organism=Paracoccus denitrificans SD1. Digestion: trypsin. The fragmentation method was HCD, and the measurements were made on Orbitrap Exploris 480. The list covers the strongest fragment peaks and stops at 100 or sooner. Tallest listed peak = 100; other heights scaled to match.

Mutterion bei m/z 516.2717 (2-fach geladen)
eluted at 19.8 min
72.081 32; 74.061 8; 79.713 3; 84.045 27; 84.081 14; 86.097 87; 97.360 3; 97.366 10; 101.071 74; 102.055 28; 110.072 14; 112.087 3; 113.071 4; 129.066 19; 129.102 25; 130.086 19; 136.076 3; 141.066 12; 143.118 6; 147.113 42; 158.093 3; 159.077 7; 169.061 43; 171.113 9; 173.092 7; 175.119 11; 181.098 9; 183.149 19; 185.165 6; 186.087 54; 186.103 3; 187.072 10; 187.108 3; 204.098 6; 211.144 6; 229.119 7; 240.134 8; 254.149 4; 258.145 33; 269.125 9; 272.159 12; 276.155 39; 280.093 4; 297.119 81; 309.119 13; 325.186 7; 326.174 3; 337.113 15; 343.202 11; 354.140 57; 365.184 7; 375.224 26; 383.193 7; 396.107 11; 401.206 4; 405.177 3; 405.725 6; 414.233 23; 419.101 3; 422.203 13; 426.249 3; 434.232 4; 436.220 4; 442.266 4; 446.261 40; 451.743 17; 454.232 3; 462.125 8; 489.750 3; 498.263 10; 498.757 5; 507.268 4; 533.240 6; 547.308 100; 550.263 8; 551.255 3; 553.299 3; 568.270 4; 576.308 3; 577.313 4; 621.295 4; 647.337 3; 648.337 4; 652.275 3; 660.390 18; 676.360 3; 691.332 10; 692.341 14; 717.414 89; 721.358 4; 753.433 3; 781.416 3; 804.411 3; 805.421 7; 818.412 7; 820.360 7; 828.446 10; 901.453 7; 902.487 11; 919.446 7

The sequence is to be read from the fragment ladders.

Given a precursor m/z of 516.2717 and a charge of 2+, the neutral mass equals 1030.529 Da.

y series, C-terminal end first, starting from the mass of water plus a proton (19.018):
y1 147.113: +128.095 = K
y2 276.155: +129.042 = E
y3 375.224: +99.069 = V
y4 446.261: +71.037 = A
y5 547.308: +101.047 = T
y6 660.390: +113.082 = L/I
y7 717.414: +57.024 = G
y9 902.487: +185.073 = a gap that could be A + N, or G + Q
Spacing between the final y ion and MH+: 129.05 = E

Combined: E[185.073 Da]GLTAVEK. These steps give only the mass of each gap. Any L could be I.

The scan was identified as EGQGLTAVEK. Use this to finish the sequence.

- GQ: calculated 185.080, observed 185.073
The peptide's calculated mass is 1030.529 Da.

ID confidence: 0.99
Fragment matches:
147.113	y1
276.155	y2
375.224	y3
446.261	y4
547.308	y5
660.390	y6
717.414	y7
902.487	y9
187.072	b2
129.102	y1-18
130.086	y1-17
258.145	y2-18
828.446	y8-17
414.233	y8-18(2+)
169.061	b2-18
297.119	b3-18
354.140	b4-18
568.270	b6-18
102.055	a1
159.077	a2
507.268	parent-18(2+)
143.118	GL-28 internal
158.093	GQ-28 internal
171.113	GL internal
173.092	TA internal
186.087	GQ internal
229.119	VE internal
254.149	GLT-18 internal
272.159	GLT internal
401.206	TAVE internal
72.081	imm. V
74.061	imm. T
84.045	imm. E-18
84.081	imm. K-17
86.097	imm. L/I
101.071	imm. Q